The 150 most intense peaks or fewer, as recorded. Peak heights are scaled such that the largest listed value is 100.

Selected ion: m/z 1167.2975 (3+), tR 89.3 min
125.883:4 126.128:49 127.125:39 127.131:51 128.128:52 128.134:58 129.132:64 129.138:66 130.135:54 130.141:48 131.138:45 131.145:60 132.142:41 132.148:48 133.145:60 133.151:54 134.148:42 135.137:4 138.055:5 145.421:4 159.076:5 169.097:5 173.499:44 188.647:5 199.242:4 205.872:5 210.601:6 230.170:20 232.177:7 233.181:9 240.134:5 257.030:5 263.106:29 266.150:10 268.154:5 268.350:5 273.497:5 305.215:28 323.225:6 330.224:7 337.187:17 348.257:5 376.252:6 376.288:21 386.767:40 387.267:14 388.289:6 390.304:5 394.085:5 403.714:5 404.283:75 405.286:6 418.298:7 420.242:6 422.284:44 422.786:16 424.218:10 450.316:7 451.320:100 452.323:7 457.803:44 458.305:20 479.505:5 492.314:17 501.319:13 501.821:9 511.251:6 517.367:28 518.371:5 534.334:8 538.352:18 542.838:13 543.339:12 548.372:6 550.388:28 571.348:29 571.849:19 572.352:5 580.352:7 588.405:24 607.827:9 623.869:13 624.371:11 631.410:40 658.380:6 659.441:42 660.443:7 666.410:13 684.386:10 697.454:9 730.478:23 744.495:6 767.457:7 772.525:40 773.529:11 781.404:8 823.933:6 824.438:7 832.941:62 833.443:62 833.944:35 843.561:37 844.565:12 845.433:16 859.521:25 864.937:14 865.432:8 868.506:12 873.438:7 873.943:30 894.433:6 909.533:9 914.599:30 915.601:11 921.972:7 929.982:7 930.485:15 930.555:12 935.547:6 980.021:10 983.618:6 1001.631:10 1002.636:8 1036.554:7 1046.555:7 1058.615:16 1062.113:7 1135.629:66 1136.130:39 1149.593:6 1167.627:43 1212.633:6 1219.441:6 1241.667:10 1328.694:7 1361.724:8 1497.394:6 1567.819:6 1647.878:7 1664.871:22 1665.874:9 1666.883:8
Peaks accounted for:
* 451.320 = y1+
* 538.352 = y2+
* 666.410 = y3+
* 767.457 = y4+
* 868.506 = y5+
* 1241.667 = y9+
* 1328.694 = y10+
* 1567.819 = y13+
* 1664.871 = y14+
* 832.941 = y14++
* 404.283 = b1+
* 517.367 = b2+
* 588.405 = b3+
* 659.441 = b4+
* 772.525 = b5+
* 843.561 = b6+
* 914.599 = b7+
* 1001.631 = b8+
* 823.933 = y14-H2O++
* 983.618 = b8-H2O+
* 376.288 = a1+
* 240.134 = int PAA
* 266.150 = int APP
* 337.187 = int APPA
* 424.218 = int PPAAS
* 511.251 = int PPAASS
* 305.215 = cleaved tag
* 126.128 = reporter
* 127.125 = reporter
* 127.131 = reporter
* 128.128 = reporter
* 128.134 = reporter
* 129.132 = reporter
* 129.138 = reporter
* 130.135 = reporter
* 130.141 = reporter
* 131.138 = reporter
* 131.145 = reporter
* 132.142 = reporter
* 132.148 = reporter
* 133.145 = reporter
* 133.151 = reporter
* 134.148 = reporter
* 405.286 = b1+ isotope
* 452.323 = y1+ isotope
* 518.371 = b2+ isotope
* 660.443 = b4+ isotope
* 773.529 = b5+ isotope
* 824.438 = y14-H2O++ isotope
* 833.443 = y14++ isotope
* 833.944 = y14++ 2nd isotope
* 844.565 = b6+ isotope
* 915.601 = b7+ isotope
* 1002.636 = b8+ isotope
* 1665.874 = y14+ isotope
* 1666.883 = y14+ 2nd isotope
Peptide matches:
  [+304.2071]-VLAALAASTGSSSVASSAPPAASSGQTTTQSK[+304.2071] (secure)
Elemental formula: C135[13C]14H253N37[15N]4O54
Theoretical neutral mass: 3498.8663 Da
Error: +1.3 ppm
Intensity explained: 60%
Cleavages seen: 17 of 31
Protein match: E3 ubiquitin-protein ligase UBR4 (Ubr4, Q2TL32)

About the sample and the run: The biological material was derived from Rattus norvegicus. Sample details: material: whole brain. Protease used: trypsin. For these measurements the instrument was Orbitrap Fusion and fragmentation was done by HCD.